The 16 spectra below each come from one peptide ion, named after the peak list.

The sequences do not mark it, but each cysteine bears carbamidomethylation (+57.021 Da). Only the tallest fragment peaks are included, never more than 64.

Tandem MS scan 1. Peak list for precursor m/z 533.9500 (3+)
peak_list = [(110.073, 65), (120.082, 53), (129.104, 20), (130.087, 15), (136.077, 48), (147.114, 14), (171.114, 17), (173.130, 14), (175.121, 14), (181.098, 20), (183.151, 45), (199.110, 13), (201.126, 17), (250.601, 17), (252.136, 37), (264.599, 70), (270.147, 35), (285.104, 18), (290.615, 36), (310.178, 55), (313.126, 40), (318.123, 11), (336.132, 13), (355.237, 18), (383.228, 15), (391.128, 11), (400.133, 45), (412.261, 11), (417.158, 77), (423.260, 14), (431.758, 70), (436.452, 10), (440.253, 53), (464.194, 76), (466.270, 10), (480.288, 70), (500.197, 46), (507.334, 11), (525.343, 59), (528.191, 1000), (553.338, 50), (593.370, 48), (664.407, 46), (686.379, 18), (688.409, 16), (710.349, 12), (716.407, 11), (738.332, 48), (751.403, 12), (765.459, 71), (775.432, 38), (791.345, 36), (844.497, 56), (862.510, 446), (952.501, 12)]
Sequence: HM(+15.99)DQPLPTAIGLYK [0.99]
Fragment assignments: 147.114 y1; 310.178 y2; 423.260 y3; 480.288 y4; 593.370 y5; 664.407 y6; 765.459 y7; 383.228 y7++; 862.510 y8; 431.758 y8++; 285.104 b2; 400.133 b3; 528.191 b4; 264.599 b4++; 313.126 b5++; 738.332 b6; 129.104 y1-H2O; 130.087 y1-NH3; 844.497 y8-H2O; 336.132 b3-CH4SO; 464.194 b4-CH4SO; 500.197 a4; 171.114 internal IG; 181.098 internal PT-H2O; 199.110 internal PT; 252.136 internal PTA-H2O; 270.147 internal PTA; 355.237 internal AIGL; 440.253 internal PTAIG; 553.338 internal PTAIGL; 110.073 Imm-H; 136.077 Imm-Y

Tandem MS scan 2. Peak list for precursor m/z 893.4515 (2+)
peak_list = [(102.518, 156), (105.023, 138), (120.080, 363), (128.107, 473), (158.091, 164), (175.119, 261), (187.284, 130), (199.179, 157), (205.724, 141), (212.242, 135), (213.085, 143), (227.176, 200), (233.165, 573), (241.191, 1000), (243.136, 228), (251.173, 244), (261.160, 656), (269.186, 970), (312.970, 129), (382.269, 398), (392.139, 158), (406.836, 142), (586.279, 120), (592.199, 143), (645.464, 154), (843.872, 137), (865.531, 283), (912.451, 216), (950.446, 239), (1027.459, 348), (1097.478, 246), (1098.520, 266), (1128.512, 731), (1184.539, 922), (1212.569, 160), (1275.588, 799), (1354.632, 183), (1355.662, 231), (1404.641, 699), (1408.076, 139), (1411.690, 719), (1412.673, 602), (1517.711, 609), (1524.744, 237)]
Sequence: (+42.01)-LLLEFTDTSYEEKR [0.99]
Fragment assignments: 175.119 y1; 912.451 y7; 1027.459 y8; 1128.512 y9; 1275.588 y10; 1404.641 y11; 1517.711 y12; 269.186 b2; 382.269 b3; 1354.632 b11; 158.091 y1-NH3; 251.173 b2-H2O; 128.107 a1; 241.191 a2; 199.179 internal LL-CO; 227.176 internal LL; 243.136 internal LE; 120.080 Imm-F

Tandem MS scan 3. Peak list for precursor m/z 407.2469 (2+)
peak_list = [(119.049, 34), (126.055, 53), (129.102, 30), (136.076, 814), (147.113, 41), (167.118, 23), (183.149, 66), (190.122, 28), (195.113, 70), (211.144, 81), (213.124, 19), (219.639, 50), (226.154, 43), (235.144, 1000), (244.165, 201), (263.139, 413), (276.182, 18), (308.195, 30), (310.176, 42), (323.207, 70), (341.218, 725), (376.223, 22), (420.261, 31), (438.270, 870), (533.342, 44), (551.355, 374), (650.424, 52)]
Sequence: YVLPPPK [0.99]
Fragment assignments: 147.113 y1; 244.165 y2; 341.218 y3; 438.270 y4; 219.639 y4++; 551.355 y5; 276.182 y5++; 650.424 y6; 263.139 b2; 376.223 b3; 129.102 y1-H2O; 226.154 y2-H2O; 323.207 y3-H2O; 420.261 y4-H2O; 235.144 a2; 167.118 internal PP-CO; 183.149 internal LP-CO; 195.113 internal PP; 211.144 internal LP; 308.195 internal LPP; 136.076 Imm-Y

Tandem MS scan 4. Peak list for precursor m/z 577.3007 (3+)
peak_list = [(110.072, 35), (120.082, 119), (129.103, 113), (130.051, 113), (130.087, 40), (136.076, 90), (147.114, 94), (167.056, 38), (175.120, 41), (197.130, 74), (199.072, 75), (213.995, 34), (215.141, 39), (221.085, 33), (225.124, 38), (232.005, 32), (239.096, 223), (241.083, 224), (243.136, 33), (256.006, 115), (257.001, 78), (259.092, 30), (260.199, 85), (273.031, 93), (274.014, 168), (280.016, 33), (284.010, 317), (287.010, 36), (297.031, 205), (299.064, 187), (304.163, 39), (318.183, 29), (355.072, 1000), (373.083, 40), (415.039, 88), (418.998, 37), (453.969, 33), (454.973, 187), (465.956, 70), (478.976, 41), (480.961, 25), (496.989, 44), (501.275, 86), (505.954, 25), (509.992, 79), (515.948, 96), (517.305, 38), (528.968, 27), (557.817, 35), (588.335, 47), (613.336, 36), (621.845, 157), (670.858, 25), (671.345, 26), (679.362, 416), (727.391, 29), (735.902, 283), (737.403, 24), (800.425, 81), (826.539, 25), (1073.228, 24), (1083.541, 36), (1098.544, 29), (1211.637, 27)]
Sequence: (+43.01)-SELDQLRQEAEQLK [0.99]
Fragment assignments: 147.114 y1; 260.199 y2; 517.305 y4; 588.335 y5; 501.275 y8++; 557.817 y9++; 621.845 y10++; 679.362 y11++; 735.902 y12++; 800.425 y13++; 129.103 y1-H2O; 130.087 y1-NH3; 613.336 y10-NH3++; 727.391 y12-NH3++

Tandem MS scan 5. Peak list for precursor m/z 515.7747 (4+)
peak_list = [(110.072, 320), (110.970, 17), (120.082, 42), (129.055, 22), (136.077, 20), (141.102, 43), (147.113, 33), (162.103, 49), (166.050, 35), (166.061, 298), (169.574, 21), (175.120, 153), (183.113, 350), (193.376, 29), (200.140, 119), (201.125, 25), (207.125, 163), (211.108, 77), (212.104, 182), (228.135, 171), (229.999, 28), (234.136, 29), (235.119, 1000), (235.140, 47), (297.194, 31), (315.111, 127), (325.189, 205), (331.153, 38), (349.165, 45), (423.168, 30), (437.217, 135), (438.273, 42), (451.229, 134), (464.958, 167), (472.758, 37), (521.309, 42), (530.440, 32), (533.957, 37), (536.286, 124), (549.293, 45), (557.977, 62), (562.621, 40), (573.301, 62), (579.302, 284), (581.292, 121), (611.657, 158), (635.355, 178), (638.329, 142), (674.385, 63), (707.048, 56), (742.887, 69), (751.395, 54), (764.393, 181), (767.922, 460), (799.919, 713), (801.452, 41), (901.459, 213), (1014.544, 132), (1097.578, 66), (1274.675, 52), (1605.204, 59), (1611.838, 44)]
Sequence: LNPHPNILM(+15.99)LHEVVFDR [0.99]
Fragment assignments: 175.120 y1; 437.217 y3; 536.286 y4; 635.355 y5; 764.393 y6; 901.459 y7; 451.229 y7++; 1014.544 y8; 581.292 y9++; 1274.675 y10; 751.395 y12++; 799.919 y13++; 579.302 y14+++; 611.657 y15+++; 228.135 b2; 325.189 b3; 1097.578 y9-CH4SO; 549.293 y9-CH4SO++; 742.887 y12-NH3++; 767.922 y13-CH4SO++; 211.108 b2-NH3; 200.140 a2; 297.194 a3; 207.125 internal PH-CO; 212.104 internal NP; 235.119 internal PH; 349.165 internal NPH; 438.273 internal PNIL; 110.072 Imm-H; 120.082 Imm-F

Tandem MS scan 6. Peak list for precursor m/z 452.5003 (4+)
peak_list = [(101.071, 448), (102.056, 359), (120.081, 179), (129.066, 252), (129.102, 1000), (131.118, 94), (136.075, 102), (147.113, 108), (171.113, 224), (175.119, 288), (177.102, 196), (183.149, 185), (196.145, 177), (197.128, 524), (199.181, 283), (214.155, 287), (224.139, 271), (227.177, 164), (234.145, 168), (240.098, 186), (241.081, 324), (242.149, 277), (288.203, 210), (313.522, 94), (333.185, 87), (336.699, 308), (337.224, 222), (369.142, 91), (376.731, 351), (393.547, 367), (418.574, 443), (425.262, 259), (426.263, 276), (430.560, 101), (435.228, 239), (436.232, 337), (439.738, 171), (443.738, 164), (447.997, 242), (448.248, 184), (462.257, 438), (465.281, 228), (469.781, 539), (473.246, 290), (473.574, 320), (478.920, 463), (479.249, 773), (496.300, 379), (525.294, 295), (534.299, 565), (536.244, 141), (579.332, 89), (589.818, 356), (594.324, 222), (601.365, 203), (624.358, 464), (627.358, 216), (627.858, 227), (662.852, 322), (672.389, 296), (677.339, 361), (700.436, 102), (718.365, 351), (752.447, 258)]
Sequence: QLLQEQESVKQAHLR [0.99]
Fragment assignments: 175.119 y1; 288.203 y2; 425.262 y3; 496.300 y4; 624.358 y5; 752.447 y6; 376.731 y6++; 426.263 y7++; 469.781 y8++; 313.522 y8+++; 534.299 y9++; 662.852 y11++; 242.149 b2; 525.294 y9-H2O++; 589.818 y10-NH3++; 718.365 y12-NH3++; 224.139 b2-H2O; 337.224 b3-H2O; 465.281 b4-H2O; 594.324 b5-H2O; 101.071 a1; 214.155 a2; 447.997 precursor-H2O++++; 448.248 precursor-NH3++++; 199.181 internal LL-CO; 227.177 internal LL; 102.056 Imm-E

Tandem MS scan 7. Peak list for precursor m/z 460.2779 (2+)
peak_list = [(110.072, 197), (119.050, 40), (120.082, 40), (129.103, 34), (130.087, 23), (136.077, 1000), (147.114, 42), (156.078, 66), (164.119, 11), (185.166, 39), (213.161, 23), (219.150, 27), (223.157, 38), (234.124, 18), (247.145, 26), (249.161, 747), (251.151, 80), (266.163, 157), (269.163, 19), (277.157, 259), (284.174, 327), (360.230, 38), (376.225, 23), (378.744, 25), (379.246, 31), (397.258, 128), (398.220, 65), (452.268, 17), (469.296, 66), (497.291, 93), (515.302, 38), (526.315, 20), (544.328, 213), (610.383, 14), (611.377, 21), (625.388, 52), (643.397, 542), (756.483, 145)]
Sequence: YLVFLHK [0.99]
Fragment assignments: 147.114 y1; 284.174 y2; 397.258 y3; 544.328 y4; 643.397 y5; 756.483 y6; 378.744 y6++; 277.157 b2; 376.225 b3; 129.103 y1-H2O; 130.087 y1-NH3; 266.163 y2-H2O; 379.246 y3-H2O; 526.315 y4-H2O; 249.161 a2; 185.166 internal LV-CO; 213.161 internal LV; 219.150 internal VF-CO; 223.157 internal LH-CO; 247.145 internal VF; 251.151 internal LH; 360.230 internal LVF; 398.220 internal FLH; 497.291 internal VFLH; 110.072 Imm-H; 120.082 Imm-F; 136.077 Imm-Y

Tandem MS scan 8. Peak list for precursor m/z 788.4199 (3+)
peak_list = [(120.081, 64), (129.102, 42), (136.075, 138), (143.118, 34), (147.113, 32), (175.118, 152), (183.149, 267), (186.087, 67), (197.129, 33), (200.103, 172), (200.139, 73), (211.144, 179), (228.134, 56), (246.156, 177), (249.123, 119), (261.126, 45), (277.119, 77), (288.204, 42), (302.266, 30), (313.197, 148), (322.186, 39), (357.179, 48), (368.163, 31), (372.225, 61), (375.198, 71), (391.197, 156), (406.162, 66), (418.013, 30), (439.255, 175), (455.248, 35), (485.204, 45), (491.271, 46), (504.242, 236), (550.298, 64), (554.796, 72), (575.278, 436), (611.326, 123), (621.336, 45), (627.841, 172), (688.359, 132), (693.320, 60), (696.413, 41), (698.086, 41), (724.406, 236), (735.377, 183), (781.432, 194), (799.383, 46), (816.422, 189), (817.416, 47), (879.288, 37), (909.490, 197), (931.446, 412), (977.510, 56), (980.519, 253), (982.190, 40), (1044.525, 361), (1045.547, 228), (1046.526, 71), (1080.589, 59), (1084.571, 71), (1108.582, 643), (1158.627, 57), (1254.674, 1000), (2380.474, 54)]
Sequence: VGRPSNIGQAQPIIDQLAEEAR via the M+1 peak [0.90]
Fragment assignments: 175.118 y1; 246.156 y2; 375.198 y3; 504.242 y4; 575.278 y5; 688.359 y6; 816.422 y7; 931.446 y8; 1044.525 y9; 1254.674 y11; 627.841 y11++; 313.197 b3; 611.326 b6; 724.406 b7; 781.432 b8; 909.490 b9; 455.248 b9++; 980.519 b10; 1108.582 b11; 554.796 b11++; 799.383 y7-NH3; 129.102 a2; 696.413 a7; 1080.589 a11; 183.149 internal PI-CO; 186.087 internal GQ; 200.103 internal QA; 200.139 internal NI-CO; 211.144 internal PI; 228.134 internal NI; 357.179 internal IDQ; 439.255 internal PIID

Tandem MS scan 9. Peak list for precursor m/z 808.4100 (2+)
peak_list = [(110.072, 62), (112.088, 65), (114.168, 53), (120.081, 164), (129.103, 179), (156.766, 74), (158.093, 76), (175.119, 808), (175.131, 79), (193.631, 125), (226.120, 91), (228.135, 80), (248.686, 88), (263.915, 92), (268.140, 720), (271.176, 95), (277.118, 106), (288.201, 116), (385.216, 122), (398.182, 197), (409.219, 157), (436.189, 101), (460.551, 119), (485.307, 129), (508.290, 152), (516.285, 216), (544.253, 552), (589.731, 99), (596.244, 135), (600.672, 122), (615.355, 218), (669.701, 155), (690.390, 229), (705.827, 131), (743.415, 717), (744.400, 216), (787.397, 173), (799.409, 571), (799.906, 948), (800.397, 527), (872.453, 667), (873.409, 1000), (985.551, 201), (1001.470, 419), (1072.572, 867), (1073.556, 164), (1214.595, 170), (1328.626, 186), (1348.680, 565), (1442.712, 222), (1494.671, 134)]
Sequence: (-17.03)-QRFESIEQVNNLR [0.99]
Fragment assignments: 175.119 y1; 288.201 y2; 516.285 y4; 615.355 y5; 743.415 y6; 872.453 y7; 985.551 y8; 1072.572 y9; 1348.680 y11; 268.140 b2; 544.253 b4; 873.409 b7; 1001.470 b8; 1214.595 b10; 1328.626 b11; 158.093 y1-NH3; 271.176 y2-NH3; 385.216 y3-NH3; 398.182 b3-NH3; 799.409 precursor-H2O++; 799.906 precursor-NH3++; 228.135 internal QV; 277.118 internal FE; 112.088 Imm-R-NH3; 120.081 Imm-F

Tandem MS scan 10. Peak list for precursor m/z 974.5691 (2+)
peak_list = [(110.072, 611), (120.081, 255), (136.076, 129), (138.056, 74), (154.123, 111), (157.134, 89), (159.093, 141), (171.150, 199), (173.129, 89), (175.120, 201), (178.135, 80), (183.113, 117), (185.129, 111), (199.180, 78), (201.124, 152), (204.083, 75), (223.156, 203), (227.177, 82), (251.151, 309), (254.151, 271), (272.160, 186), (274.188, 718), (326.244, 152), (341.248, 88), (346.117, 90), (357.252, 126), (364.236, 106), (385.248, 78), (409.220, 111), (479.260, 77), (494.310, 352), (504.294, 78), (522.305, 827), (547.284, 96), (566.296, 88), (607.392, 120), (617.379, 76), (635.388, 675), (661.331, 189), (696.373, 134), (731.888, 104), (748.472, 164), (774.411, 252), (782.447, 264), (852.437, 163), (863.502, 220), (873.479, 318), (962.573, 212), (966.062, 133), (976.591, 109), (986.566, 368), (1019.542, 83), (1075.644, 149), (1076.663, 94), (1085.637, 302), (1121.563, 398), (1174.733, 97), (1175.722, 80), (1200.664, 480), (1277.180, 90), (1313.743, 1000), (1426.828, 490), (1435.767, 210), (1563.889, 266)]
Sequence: ISAIHILDVLVLNGTDVR [0.99]
Fragment assignments: 175.120 y1; 274.188 y2; 547.284 y5; 661.331 y6; 774.411 y7; 873.479 y8; 986.566 y9; 1085.637 y10; 1200.664 y11; 1313.743 y12; 1426.828 y13; 1563.889 y14; 782.447 y14++; 201.124 b2; 272.160 b3; 385.248 b4; 522.305 b5; 635.388 b6; 748.472 b7; 863.502 b8; 962.573 b9; 1075.644 b10; 1174.733 b11; 183.113 b2-H2O; 254.151 b3-H2O; 504.294 b5-H2O; 617.379 b6-H2O; 173.129 a2; 357.252 a4; 494.310 a5; 607.392 a6; 966.062 precursor-NH3++; 157.134 internal AI-CO; 185.129 internal AI; 199.180 internal IL-CO; 223.156 internal IH-CO; 227.177 internal IL; 251.151 internal IH; 326.244 internal LVL; 364.236 internal IHI; 409.220 internal SAIH; 479.260 internal HILD; 110.072 Imm-H

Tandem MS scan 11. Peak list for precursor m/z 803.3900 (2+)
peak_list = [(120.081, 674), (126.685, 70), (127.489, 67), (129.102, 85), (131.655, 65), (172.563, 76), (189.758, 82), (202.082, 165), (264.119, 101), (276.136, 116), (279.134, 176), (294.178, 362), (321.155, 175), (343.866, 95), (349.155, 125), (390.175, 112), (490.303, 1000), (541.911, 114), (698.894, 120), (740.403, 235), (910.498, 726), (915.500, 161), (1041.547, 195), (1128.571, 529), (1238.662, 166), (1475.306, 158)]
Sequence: SGGFQSMGLSYPVFK via the M+1 peak [0.85]
Fragment assignments: 294.178 y2; 490.303 y4; 740.403 y6; 910.498 y8; 1041.547 y9; 1128.571 y10; 202.082 b3; 349.155 b4; 129.102 y1-H2O; 321.155 a4; 276.136 internal FQ; 390.175 internal GGFQ; 120.081 Imm-F

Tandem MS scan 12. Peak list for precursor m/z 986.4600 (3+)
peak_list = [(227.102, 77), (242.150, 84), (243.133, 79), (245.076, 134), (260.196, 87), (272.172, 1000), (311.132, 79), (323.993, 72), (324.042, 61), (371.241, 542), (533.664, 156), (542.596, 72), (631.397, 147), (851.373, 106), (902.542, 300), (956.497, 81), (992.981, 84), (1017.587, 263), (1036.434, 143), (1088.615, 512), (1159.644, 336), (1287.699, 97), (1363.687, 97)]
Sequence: DESGNSYSPEEYALQQAADGTIFLVPR [0.90]
Fragment assignments: 272.172 y2; 371.241 y3; 631.397 y5; 902.542 y8; 1017.587 y9; 1088.615 y10; 1159.644 y11; 1287.699 y12; 245.076 b2; 227.102 internal PE; 242.150 internal LQ

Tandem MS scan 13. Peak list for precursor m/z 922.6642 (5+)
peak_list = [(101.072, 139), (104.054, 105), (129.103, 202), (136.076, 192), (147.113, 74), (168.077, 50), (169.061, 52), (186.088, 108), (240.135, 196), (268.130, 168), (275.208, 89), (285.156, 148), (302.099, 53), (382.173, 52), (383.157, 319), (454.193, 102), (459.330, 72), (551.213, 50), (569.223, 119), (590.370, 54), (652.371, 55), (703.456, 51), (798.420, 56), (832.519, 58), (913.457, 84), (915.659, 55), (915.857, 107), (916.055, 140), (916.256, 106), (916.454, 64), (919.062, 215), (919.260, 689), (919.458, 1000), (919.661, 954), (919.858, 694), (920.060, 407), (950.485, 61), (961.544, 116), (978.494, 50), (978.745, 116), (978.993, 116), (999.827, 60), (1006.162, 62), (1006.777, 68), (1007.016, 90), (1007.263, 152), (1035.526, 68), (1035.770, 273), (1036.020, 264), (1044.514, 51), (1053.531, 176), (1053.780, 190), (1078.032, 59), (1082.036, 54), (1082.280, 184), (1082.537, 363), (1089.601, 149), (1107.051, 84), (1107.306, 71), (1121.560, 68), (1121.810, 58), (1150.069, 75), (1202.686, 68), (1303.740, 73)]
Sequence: QGVDADINGLRQVLDNLTMEKSDLEMQYETLQEELMALKK [0.90]
Fragment assignments: 147.113 y1; 275.208 y2; 459.330 y4; 590.370 y5; 703.456 y6; 961.544 y8; 1089.601 y9; 1202.686 y10; 1303.740 y11; 652.371 y11++; 798.420 y13++; 1150.069 y19++; 186.088 b2; 285.156 b3; 129.103 y1-H2O; 919.458 y15-NH3++; 168.077 b2-H2O; 169.061 b2-NH3; 268.130 b3-NH3; 382.173 b4-H2O; 383.157 b4-NH3; 454.193 b5-NH3; 569.223 b6-NH3; 101.072 a1; 919.062 precursor-H2O^5; 919.260 precursor-NH3^5; 302.099 internal DAD; 104.054 Imm-M; 136.076 Imm-Y

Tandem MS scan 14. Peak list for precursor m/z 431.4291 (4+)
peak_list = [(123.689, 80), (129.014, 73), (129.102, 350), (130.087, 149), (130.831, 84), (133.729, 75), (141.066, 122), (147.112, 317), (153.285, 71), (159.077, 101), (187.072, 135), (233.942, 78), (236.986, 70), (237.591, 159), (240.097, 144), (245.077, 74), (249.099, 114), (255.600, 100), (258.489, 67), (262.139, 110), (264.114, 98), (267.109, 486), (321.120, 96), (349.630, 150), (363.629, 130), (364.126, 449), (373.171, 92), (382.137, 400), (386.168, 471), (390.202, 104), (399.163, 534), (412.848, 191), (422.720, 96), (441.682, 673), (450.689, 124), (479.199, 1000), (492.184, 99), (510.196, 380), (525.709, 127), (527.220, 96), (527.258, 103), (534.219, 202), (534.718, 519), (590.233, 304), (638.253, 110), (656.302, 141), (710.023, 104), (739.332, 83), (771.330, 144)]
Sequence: HEDQQQGEDEHQDK [0.99]
Fragment assignments: 147.112 y1; 262.139 y2; 390.202 y3; 527.258 y4; 656.302 y5; 771.330 y6; 386.168 y6++; 450.689 y7++; 479.199 y8++; 267.109 b2; 382.137 b3; 510.196 b4; 255.600 b4++; 638.253 b5; 129.102 y1-H2O; 130.087 y1-NH3; 373.171 y3-NH3; 441.682 y7-H2O++; 534.219 y9-H2O++; 534.718 y9-NH3++; 249.099 b2-H2O; 364.126 b3-H2O; 492.184 b4-H2O; 159.077 internal GE-CO; 187.072 internal GE; 245.077 internal ED

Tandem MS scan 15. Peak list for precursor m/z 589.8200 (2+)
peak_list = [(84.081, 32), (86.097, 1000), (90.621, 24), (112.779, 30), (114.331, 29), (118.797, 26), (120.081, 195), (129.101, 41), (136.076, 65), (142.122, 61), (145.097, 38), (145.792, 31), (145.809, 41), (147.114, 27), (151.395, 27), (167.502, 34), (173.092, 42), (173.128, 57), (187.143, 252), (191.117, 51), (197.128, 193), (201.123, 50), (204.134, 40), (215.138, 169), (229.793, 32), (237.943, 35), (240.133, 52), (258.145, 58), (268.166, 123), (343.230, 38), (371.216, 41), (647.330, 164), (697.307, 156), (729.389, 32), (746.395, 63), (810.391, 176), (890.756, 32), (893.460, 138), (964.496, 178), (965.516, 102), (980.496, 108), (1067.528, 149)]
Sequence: LTAFVNTLN(+0.98)GK [0.90]; alternatively LTAFVN(+0.98)TLNGK [0.05]
Fragment assignments, assuming the first: 147.114 y1; 204.134 y2; 647.330 y6; 746.395 y7; 893.460 y8; 964.496 y9; 215.138 b2; 129.101 y1-H2O; 258.145 y5-H2O++; 197.128 b2-H2O; 268.166 b3-H2O; 729.389 b7-H2O; 187.143 a2; 145.097 internal TA-CO; 173.092 internal TA; 84.081 Imm-K-NH3; 86.097 Imm-L/I; 120.081 Imm-F

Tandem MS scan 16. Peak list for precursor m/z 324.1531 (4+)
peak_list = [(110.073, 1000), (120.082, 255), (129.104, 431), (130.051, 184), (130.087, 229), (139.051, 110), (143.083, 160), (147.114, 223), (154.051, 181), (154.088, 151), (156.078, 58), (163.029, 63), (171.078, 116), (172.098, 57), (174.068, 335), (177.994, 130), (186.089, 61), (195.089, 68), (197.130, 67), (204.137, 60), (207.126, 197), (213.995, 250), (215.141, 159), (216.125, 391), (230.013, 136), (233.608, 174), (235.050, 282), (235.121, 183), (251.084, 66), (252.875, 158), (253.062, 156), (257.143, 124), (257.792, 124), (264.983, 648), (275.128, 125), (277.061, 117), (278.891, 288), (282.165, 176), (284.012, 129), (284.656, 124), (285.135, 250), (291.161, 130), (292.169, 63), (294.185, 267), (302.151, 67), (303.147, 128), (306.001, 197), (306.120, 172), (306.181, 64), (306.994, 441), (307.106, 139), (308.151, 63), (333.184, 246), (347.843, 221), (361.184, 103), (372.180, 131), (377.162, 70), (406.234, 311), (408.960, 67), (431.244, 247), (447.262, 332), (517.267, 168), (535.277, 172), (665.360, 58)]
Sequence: SM(+15.99)EGHAPHHFK [0.99]
Fragment assignments: 147.114 y1; 294.185 y2; 431.244 y3; 216.125 y3++; 284.656 y4++; 665.360 y5; 333.184 y5++; 129.104 y1-H2O; 130.087 y1-NH3; 171.078 b2-CH4SO; 306.120 b6-H2O++; 308.151 precursor-CH4SO++++; 372.180 internal PHH; 110.073 Imm-H; 120.082 Imm-F

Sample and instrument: The sample material stems from Homo sapiens. The protease here was trypsin. The data were collected using HCD fragmentation.